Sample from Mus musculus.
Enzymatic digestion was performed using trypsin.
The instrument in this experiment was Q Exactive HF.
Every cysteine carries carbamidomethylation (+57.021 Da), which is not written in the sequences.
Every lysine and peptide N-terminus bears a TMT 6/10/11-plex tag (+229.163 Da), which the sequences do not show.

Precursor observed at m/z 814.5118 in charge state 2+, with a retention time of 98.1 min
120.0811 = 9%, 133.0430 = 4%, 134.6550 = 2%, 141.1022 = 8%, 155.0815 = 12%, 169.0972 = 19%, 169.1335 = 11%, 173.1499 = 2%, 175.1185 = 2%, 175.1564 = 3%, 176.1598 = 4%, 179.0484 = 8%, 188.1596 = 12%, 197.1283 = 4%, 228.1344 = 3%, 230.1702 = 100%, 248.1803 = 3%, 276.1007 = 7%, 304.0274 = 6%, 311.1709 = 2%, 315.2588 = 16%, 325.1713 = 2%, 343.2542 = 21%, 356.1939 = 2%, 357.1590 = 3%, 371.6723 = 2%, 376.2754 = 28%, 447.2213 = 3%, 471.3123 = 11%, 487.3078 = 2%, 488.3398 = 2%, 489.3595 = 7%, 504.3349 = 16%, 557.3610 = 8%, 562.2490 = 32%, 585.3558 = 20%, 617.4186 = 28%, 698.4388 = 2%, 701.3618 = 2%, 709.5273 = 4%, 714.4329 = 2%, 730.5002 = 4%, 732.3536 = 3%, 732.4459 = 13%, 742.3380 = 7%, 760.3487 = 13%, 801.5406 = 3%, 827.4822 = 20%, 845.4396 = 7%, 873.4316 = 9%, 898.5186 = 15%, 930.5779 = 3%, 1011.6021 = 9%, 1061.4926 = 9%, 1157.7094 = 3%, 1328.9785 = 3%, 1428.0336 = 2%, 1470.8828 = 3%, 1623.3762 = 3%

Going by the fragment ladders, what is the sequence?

The precursor sits at m/z 814.5118 with charge 2+, so the neutral mass is 1627.009 Da.

y ions: C-terminus first, starting mass water plus a proton (19.018):
y1 376.2754: +357.2576 = K(+229.16)
y2 504.3349: +128.0595 = Q
y3 617.4186: +113.0837 = L/I
y4 730.5002: +113.0816 = L/I
y5 801.5406: +71.0404 = A
y6 930.5779: +129.0373 = E
y8 1157.7094: +227.1315 = a gap that could be A + R, or L/I + N, or Q + V
Gap between the last y ion and the whole peptide (MH+): 470.31 = a gap that could be L/I + Q, after taking off the terminal +229.16

b ladder, starting at 1.007 for a proton, read from the N-terminus:
b1 343.2542: +342.2469 = L/I with the terminal +229.16
b2 471.3123: +128.0581 = Q
b3 585.3558: +114.0435 = N
b4 698.4388: +113.0830 = L/I
b5 827.4822: +129.0434 = E
b6 898.5186: +71.0364 = A
b7 1011.6021: +113.0835 = L/I
What is left from the last b ion to MH+ less water: 598.40 = unidentified residues

Peptide match IQNLEALLQK; calc. mass 1627.007 Da. The ladders do not distinguish L from I.

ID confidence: 0.99
Assignments: 230.1702 (tag ion), 315.2588 (a1), 343.2542 (b1), 356.1939 (QNL internal), 376.2754 (y1), 471.3123 (b2), 487.3078 (y2-NH3), 504.3349 (y2), 557.3610 (a3), 585.3558 (b3), 617.4186 (y3), 698.4388 (b4), 730.5002 (y4), 801.5406 (y5), 827.4822 (b5), 898.5186 (b6), 930.5779 (y6), 1011.6021 (b7), 1157.7094 (y8)